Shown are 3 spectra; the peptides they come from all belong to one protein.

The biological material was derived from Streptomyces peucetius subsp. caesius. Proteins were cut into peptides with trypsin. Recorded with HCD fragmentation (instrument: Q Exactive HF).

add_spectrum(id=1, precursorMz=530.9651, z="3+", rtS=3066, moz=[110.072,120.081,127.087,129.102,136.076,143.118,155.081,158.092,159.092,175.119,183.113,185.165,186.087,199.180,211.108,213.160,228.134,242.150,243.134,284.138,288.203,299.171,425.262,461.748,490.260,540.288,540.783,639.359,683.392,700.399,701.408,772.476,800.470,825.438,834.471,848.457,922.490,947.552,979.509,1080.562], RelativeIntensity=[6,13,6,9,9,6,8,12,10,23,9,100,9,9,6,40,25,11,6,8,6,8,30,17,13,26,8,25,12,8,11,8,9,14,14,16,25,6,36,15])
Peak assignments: {"y1": 175.119, "y2": 288.203, "y3": 425.262, "y4": 540.288, "y5": 639.359, "y6": 825.438, "y7": 922.490, "y7++": 461.748, "y8": 979.509, "y8++": 490.260, "y9": 1080.562, "y9++": 540.783, "b2": 213.160, "y1-NH3": 158.092, "a2": 185.165, "internal GP-CO": 127.087, "internal GP": 155.081, "internal NA": 186.087, "internal LN": 228.134, "internal PW": 284.138, "internal LNA": 299.171, "imm H": 110.072, "imm W": 159.092}
First choice: LVLNATGPWVDHLR - very high, 99%

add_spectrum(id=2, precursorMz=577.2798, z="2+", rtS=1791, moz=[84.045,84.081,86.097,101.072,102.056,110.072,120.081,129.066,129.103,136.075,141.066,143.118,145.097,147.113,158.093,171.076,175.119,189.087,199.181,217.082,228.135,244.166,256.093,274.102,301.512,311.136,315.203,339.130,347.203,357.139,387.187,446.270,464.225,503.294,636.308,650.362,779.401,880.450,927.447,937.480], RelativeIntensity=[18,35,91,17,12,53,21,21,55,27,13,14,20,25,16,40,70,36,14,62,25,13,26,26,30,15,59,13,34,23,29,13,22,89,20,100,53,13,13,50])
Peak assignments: {"y1": 175.119, "y3": 347.203, "y4": 446.270, "y5": 503.294, "y6": 650.362, "y7": 779.401, "y8": 880.450, "y9": 937.480, "b2": 217.082, "b3": 274.102, "y1-NH3": 158.093, "b3-H2O": 256.093, "b4-H2O": 357.139, "a2": 189.087, "imm E-H2O": 84.045, "imm E": 102.056, "imm F": 120.081}
First choice: TDGTEFGVTAR - very high, 99%

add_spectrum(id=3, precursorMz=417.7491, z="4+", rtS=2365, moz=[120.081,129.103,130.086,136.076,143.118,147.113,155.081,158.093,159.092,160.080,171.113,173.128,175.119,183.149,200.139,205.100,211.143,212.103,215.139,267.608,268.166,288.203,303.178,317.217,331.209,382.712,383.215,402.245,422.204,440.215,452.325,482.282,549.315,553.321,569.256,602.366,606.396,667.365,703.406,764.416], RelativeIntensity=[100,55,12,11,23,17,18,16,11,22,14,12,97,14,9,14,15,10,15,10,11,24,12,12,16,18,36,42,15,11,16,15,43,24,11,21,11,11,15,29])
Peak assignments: {"y1": 175.119, "y3": 383.215, "y4": 482.282, "y5": 553.321, "y6": 667.365, "y7": 764.416, "y7++": 382.712, "b4": 452.325, "b6": 606.396, "y1-NH3": 158.093, "internal LPG": 268.166}
First choice: KLPLPGIANPNAVAHR - very high, 99%

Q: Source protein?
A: Glycerol-3-phosphate dehydrogenase/oxidase (OGH68_06955, A0ABY6I2M0).

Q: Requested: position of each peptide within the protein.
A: TDGTEFGVTAR (233-243), LVLNATGPWVDHLR (244-257), KLPLPGIANPNAVAHR (427-442).

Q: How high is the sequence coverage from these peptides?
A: They account for 41 of the protein's 541 residues (8%).